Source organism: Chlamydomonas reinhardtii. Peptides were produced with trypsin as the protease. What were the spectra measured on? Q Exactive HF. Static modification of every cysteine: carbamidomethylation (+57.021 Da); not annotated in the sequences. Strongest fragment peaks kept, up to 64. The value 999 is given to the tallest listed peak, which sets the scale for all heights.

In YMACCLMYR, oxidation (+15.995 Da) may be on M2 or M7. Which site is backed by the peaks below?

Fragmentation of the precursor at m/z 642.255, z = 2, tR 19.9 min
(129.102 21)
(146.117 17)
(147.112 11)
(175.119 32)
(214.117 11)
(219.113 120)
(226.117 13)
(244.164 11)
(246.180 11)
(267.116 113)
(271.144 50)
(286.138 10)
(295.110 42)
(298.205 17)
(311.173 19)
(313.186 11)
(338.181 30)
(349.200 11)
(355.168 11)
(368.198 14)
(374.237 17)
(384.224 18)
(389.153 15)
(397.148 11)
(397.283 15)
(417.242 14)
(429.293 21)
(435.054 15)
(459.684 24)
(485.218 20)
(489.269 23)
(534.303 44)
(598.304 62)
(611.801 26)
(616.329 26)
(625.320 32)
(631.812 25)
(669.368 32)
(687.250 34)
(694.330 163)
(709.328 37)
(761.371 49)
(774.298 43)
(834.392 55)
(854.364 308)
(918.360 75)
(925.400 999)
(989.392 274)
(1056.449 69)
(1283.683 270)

On the basis of y4 at 598.304, y6 at 918.360 and y7 at 989.392, the site that fits is M7, not M2. Modification site M7, peptide YMACCLM[Oxidation]YR.

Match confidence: very high, 99%
Fragment assignments:
mz,ion
175.119,y1
267.116,a2
295.110,b2
338.181,y2
459.684,y6^2
485.218,y3
534.303,y4-CH4SO
598.304,y4
694.330,y5-CH4SO
854.364,y6-CH4SO
918.360,y6
925.400,y7-CH4SO
989.392,y7